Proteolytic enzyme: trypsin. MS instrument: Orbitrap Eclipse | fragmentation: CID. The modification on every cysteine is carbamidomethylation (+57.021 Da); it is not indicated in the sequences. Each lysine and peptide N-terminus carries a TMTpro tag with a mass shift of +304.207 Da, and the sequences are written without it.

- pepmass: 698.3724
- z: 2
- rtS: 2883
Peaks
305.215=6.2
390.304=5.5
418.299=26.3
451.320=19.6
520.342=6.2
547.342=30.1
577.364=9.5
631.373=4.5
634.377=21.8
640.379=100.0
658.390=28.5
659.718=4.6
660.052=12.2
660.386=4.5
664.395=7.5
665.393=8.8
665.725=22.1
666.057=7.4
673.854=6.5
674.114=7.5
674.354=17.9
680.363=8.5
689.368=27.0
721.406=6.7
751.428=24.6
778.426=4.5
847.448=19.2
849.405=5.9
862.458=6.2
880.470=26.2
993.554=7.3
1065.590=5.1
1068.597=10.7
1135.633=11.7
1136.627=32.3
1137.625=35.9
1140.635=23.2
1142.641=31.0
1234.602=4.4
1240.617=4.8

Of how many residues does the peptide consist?
The peptide is 7 residues long.

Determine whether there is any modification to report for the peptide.
Yes. The peptide carries the following: phosphorylation on S6.

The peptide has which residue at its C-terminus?
Lysine [K].

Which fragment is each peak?
451.32 y1; 849.41 y5; 418.30 b1; 547.34 b2; 634.38 b3; 721.41 b4; 778.43 b5; 520.34 y2-H3PO4; 577.36 y3-H3PO4; 664.40 y4-H3PO4; 751.43 y5-H3PO4; 880.47 y6-H3PO4; 847.45 b6-H3PO4; 390.30 a1; 689.37 precursor-H2O++; 305.22 tag ion

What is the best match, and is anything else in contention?
LESSGS(ph)K
Confidence in the match: 99%

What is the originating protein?
Uncharacterized protein (PF3D7_1332200, A0A5K1K8U2), residues 554 to 560.

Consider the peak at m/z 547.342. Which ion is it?
The identity of the m/z 547.342 peak is b2: the first 2 residues (LE), charge 1+.

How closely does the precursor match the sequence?
Using the theoretical m/z of 698.3725, one obtains an error of -0.1 ppm.

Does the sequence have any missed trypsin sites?
Missed cleavages: none.